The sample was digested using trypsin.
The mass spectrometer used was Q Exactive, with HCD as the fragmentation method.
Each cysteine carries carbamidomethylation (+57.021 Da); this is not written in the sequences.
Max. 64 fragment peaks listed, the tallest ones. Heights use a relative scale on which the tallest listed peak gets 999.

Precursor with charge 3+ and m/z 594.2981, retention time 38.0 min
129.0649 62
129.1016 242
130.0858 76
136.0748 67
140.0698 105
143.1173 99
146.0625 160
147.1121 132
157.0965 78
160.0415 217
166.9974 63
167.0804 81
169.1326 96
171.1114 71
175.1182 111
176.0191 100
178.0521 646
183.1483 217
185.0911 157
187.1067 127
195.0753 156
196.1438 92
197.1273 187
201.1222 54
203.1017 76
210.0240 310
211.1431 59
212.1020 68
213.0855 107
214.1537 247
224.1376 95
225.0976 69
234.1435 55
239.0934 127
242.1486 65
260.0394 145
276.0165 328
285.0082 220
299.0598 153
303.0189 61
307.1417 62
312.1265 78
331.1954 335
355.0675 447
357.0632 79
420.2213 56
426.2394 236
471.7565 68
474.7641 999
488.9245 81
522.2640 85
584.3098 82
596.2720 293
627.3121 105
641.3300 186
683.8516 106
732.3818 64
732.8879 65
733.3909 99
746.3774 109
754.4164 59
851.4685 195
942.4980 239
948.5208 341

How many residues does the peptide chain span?
Number of residues: 16.

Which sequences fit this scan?
ETSPISSHPVTWQPSK (confidence 99%)

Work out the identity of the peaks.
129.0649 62 n/a
129.1016 242 y1-H2O
130.0858 76 y1-NH3
136.0748 67 n/a
140.0698 105 n/a
143.1173 99 n/a
146.0625 160 n/a
147.1121 132 y1
157.0965 78 y3-H2O^2
160.0415 217 n/a
166.9974 63 n/a
167.0804 81 n/a
169.1326 96 n/a
171.1114 71 n/a
175.1182 111 n/a
176.0191 100 n/a
178.0521 646 n/a
183.1483 217 n/a
185.0911 157 n/a
187.1067 127 n/a
195.0753 156 n/a
196.1438 92 n/a
197.1273 187 n/a
201.1222 54 n/a
203.1017 76 a2
210.0240 310 n/a
211.1431 59 n/a
212.1020 68 n/a
213.0855 107 b2-H2O
214.1537 247 n/a
224.1376 95 n/a
225.0976 69 n/a
234.1435 55 y2
239.0934 127 n/a
242.1486 65 n/a
260.0394 145 n/a
276.0165 328 n/a
285.0082 220 n/a
299.0598 153 n/a
303.0189 61 n/a
307.1417 62 n/a
312.1265 78 n/a
331.1954 335 y3
355.0675 447 n/a
357.0632 79 n/a
420.2213 56 n/a
426.2394 236 n/a
471.7565 68 y8^2
474.7641 999 n/a
488.9245 81 n/a
522.2640 85 n/a
584.3098 82 n/a
596.2720 293 n/a
627.3121 105 y11^2
641.3300 186 n/a
683.8516 106 y12^2
732.3818 64 y13^2
732.8879 65 y13^2 M+1
733.3909 99 y13^2 M+2
746.3774 109 y6
754.4164 59 n/a
851.4685 195 n/a
942.4980 239 y8
948.5208 341 n/a